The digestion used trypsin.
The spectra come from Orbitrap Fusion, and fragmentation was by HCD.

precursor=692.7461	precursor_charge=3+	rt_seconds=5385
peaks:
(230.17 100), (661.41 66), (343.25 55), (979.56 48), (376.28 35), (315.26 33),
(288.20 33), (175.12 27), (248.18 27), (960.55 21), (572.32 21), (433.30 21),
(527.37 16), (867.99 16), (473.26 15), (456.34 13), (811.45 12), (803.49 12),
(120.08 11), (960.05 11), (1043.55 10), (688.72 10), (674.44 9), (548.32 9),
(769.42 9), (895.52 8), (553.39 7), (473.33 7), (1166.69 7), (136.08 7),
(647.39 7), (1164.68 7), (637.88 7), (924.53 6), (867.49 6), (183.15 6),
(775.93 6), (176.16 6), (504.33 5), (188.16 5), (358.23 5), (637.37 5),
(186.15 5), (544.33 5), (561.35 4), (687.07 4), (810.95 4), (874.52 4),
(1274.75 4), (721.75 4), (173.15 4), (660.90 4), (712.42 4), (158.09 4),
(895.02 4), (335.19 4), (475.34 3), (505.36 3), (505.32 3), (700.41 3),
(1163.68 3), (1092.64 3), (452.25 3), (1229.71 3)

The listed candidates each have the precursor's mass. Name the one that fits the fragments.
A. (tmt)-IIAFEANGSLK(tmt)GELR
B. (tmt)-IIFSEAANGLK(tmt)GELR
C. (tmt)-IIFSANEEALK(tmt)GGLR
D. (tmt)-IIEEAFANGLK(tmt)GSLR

Select A ((tmt)-IIAFEANGSLK(tmt)GELR). Matched b and y ions: 12 for A, 7 for B, 7 for C and 7 for D.

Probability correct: 99%
Annotation: 175.12 y1, 288.20 y2, 637.37 y10^2+, 810.95 y13^2+, 867.49 y14^2+, 343.25 b1, 456.34 b2, 527.37 b3, 674.44 b4, 803.49 b5, 874.52 b6, 895.02 b13^2+, 158.09 y1-NH3, 315.26 a1, 687.07 precursor-NH3^3+, 544.33 int(K(tmt)GE), 120.08 immonium F, 230.17 intact tag, 637.88 y10^2+ M+1